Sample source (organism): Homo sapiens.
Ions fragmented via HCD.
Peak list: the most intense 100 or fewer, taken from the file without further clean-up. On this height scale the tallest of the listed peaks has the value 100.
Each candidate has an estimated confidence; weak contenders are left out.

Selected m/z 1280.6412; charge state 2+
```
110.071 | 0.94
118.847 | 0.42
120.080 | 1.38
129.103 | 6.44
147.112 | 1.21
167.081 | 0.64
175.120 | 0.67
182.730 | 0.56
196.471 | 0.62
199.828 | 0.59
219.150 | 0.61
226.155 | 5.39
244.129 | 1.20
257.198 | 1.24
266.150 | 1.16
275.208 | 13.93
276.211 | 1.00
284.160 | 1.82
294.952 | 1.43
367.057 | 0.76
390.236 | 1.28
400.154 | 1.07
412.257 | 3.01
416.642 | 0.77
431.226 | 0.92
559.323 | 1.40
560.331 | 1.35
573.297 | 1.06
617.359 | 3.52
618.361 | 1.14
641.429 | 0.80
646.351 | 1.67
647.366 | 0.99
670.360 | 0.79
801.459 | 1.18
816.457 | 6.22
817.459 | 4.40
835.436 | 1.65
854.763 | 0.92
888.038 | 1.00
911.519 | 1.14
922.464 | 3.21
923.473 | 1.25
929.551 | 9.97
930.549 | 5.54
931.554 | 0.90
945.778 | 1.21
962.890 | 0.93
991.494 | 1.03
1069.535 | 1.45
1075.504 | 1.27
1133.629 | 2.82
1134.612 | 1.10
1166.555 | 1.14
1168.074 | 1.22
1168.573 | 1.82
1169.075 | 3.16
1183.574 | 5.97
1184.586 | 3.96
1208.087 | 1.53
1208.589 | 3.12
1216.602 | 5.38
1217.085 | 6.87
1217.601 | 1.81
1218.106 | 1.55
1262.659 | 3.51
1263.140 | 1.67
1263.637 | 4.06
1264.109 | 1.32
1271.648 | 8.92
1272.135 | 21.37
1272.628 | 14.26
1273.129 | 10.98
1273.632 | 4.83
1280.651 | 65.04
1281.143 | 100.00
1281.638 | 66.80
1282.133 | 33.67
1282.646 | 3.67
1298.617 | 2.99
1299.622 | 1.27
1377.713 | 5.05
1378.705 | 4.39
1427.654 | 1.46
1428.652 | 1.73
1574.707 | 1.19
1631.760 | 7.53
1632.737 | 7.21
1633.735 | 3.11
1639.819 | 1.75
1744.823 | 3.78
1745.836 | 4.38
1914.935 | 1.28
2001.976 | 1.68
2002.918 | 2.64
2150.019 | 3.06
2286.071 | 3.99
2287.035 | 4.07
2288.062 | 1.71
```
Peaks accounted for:
mz,ion
147.112,y1 +K
275.208,y2 +K
390.236,y3 +D
617.359,y5 +NL
835.436,y7 +SM
922.464,y8 +S
1069.535,y9 +F
1183.574,y10 +N
1298.617,y11 +D
1427.654,y12 +E
1574.707,y13 +F
1631.760,y14 +G
1744.823,y15 +L
1914.935,y17 +GL
2001.976,y18 +S
1168.074,y21(2+) +SVF
1216.602,y22(2+) +P
226.155,b2 +KP
412.257,b4 +SV
559.323,b5 +F
646.351,b6 +S
816.457,b8 +GL
929.551,b9 +L
1133.629,b11 +GF
1262.659,b12 +E
1377.713,b13 +D
2286.071,b21
129.103,y1-H2O
257.198,y2-H2O
1166.555,y10-NH3
1208.087,y22-NH3(2+)
911.519,b9-H2O
618.361,a6
1271.648,precursor-H2O(2+)
1272.135,precursor-NH3(2+)
244.129,int. DK
266.150,int. PSV-H2O
284.160,int. PSV
431.226,int. PSVF
120.080,imm(F)
276.211,y2 13C
817.459,b8 13C
923.473,y8 13C
930.549,b9 13C
931.554,b9 13C2
1168.573,y21(2+) 13C
1169.075,y21(2+) 13C2
1184.586,y10 13C
1208.589,y22-NH3(2+) 13C
1272.628,precursor-NH3(2+) 13C
1273.129,precursor-NH3(2+) 13C2
1273.632,precursor-NH3(2+) 13C3
1299.622,y11 13C
1378.705,b13 13C
1428.652,y12 13C
1745.836,y15 13C
Best match: KPSVFSGLLGFEDNFSSMNLDKK (99%)
Formula: C115H178N28O36S
Precursor mass error: -0.0 ppm
Explained intensity: 40%
Bonds covered: 18 of 22
Protein match: Inositol polyphosphate 5-phosphatase OCRL (OCRL, Q01968)
Measured neutral mass: 2559.268 Da
Order not fixed by the main ion series: S3-V4, G7-L8, S17-M18, N19-L20